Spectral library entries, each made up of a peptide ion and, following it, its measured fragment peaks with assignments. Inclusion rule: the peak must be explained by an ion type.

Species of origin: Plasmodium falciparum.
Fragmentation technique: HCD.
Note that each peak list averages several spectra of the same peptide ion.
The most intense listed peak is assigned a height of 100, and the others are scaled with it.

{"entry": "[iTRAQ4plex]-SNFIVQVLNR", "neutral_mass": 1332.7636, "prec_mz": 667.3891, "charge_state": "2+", "peak_list": [[101.0713, 5, "immonium Q"], [145.1087, 35, "cleaved tag"], [158.0928, 9, "y1-NH3"], [175.1194, 51, "y1"], [185.1655, 5, "int. IV-CO"], [200.1403, 7, "int. VQ-CO"], [204.1467, 22, "a1"], [213.1607, 6, "int. IV"], [228.1349, 26, "int. VQ"], [232.1420, 33, "b1"], [234.1245, 4, "int. NF-CO"], [261.1603, 6, "int. FI"], [262.1195, 6, "int. NF"], [272.1362, 23, "y2-NH3"], [289.1629, 13, "y2"], [318.1904, 8, "a2"], [327.2037, 13, "int. VQV"], [328.1748, 4, "b2-H2O"], [341.2195, 13, "int. IVQ"], [346.1853, 39, "b2"], [375.2035, 7, "int. NFI"], [385.2206, 12, "y3-NH3"], [402.2472, 21, "y3"], [440.2884, 6, "int. IVQV"], [465.2594, 77, "a3"], [484.2895, 5, "y4-NH3"], [493.2546, 100, "b3"], [501.3160, 19, "y4"], [578.3443, 13, "a4"], [606.3391, 53, "b4"], [612.3487, 10, "y5-NH3"], [629.3752, 40, "y5"], [658.3868, 8, "prec-H2O 2+"], [658.8794, 13, "prec-NH3 2+"], [705.4080, 22, "b5"], [711.4178, 4, "y6-NH3"], [728.4439, 87, "y6"], [833.4667, 18, "b6"], [841.5281, 55, "y7"], [932.5363, 6, "b7"], [988.5974, 29, "y8"], [1085.6130, 6, "y9-NH3"], [1102.6400, 37, "y9"]]}
Certainty: 99%

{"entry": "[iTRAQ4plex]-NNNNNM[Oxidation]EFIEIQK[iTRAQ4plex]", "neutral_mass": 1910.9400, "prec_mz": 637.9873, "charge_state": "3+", "peak_list": [[243.1320, 12, "int. IE"], [291.2127, 55, "y1"], [401.2606, 17, "y2-H2O"], [402.2442, 34, "y2-NH3"], [419.2703, 47, "y2"], [487.2384, 8, "b3"], [532.3547, 69, "y3"], [601.2812, 20, "b4"], [643.3844, 23, "y4-H2O"], [661.3952, 100, "y4"], [715.3168, 34, "b5"], [716.3095, 13, "b5 M+1"], [774.4804, 65, "y5"], [862.3519, 15, "b6"], [921.5457, 26, "y6"], [922.5354, 11, "y6 M+1"], [974.3677, 18, "b7-NH3"], [991.3951, 74, "b7"], [1050.5938, 10, "y7"], [1138.4680, 29, "b8"]]}
Certainty: 99%

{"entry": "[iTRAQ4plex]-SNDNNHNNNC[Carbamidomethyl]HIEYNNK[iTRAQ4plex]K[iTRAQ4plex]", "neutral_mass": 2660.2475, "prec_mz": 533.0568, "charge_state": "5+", "peak_list": [[110.0705, 100, "immonium H"], [133.0422, 6, "immonium C(cam)"], [136.0747, 9, "immonium Y"], [145.1076, 7, "cleaved tag"], [215.1382, 3, "int. IE-CO"], [229.0923, 8, "int. NN"], [230.0766, 4, "int. ND"], [232.1396, 4, "b1"], [243.1328, 4, "int. IE"], [252.1084, 4, "int. NH"], [291.2153, 16, "y1"], [298.0962, 3, "int. C[Carbamidomethyl]H"], [339.2307, 11, "y3 2+"], [346.1835, 4, "b2"], [396.2507, 8, "y4 2+"], [461.2129, 18, "b3"], [477.7840, 18, "y5 2+"], [480.1936, 6, "int. NNHN"], [542.3074, 31, "y6 2+"], [575.2534, 10, "b4"], [576.2348, 6, "b9-NH3 2+"], [576.7279, 4, "b9-NH3 2+ M+1"], [598.8491, 20, "y7 2+"], [667.3761, 4, "y8 2+"], [689.2966, 10, "b5"], [1083.6031, 3, "y6"]]}
Certainty: 99%